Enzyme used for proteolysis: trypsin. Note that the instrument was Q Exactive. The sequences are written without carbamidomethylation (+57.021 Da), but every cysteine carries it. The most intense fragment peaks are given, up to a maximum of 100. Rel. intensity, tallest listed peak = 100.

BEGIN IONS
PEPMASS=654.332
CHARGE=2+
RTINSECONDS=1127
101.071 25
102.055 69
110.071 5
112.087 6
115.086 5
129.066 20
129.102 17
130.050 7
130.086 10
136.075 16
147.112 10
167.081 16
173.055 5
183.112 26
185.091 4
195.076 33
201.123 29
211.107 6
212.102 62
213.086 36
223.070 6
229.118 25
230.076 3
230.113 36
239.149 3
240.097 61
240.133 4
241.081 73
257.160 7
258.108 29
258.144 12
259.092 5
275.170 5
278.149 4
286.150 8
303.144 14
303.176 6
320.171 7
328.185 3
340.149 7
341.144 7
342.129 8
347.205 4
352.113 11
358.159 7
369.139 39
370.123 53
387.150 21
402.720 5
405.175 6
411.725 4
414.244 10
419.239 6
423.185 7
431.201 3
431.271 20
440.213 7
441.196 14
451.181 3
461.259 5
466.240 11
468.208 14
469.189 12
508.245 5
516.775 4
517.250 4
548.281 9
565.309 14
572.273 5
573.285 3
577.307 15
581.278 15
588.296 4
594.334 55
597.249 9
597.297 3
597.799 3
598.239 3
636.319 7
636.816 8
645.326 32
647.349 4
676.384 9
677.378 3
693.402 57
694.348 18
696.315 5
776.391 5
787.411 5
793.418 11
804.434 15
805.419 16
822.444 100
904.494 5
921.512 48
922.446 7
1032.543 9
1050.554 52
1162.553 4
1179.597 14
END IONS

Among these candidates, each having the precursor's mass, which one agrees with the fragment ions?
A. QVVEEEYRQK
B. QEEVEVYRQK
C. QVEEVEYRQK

Candidate B, QEEVEVYRQK. b and y ions that find a matching peak: 7 for A, 16 for B and 9 for C.

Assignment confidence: 99%
Explained peaks: 101.071: a1 | 102.055: imm(E) | 112.087: imm(R-NH3) | 129.102: y1-H2O | 130.086: y1-NH3 | 136.075: imm(Y) | 147.112: y1 | 201.123: int EV-CO | 211.107: int EV-H2O | 229.118: int EV | 230.113: a2 | 240.097: b2-H2O | 241.081: b2-NH3 | 257.160: y2-H2O | 258.108: b2 | 258.144: y2-NH3 | 259.092: int EE | 275.170: y2 | 320.171: int YR | 328.185: int VEV | 340.149: int EEV-H2O | 347.205: y5^2+ | 358.159: int EEV | 369.139: b3-H2O | 370.123: b3-NH3 | 387.150: b3 | 402.720: y6-H2O^2+ | 411.725: y6^2+ | 414.244: y3-NH3 | 419.239: int VYR | 431.271: y3 | 461.259: y7^2+ | 468.208: b4-H2O | 469.189: b4-NH3 | 508.245: b8-H2O^2+ | 516.775: y8-H2O^2+ | 517.250: b8^2+ | 548.281: int EVYR | 572.273: b9-H2O^2+ | 577.307: y4-NH3 | 581.278: b9^2+ | 594.334: y4 | 597.249: b5-H2O | 598.239: b5-NH3 | 645.326: precursor-H2O^2+ | 693.402: y5 | 696.315: b6-H2O | 804.434: y6-H2O | 805.419: y6-NH3 | 822.444: y6 | 904.494: y7-NH3 | 921.512: y7 | 1032.543: y8-H2O | 1050.554: y8 | 1179.597: y9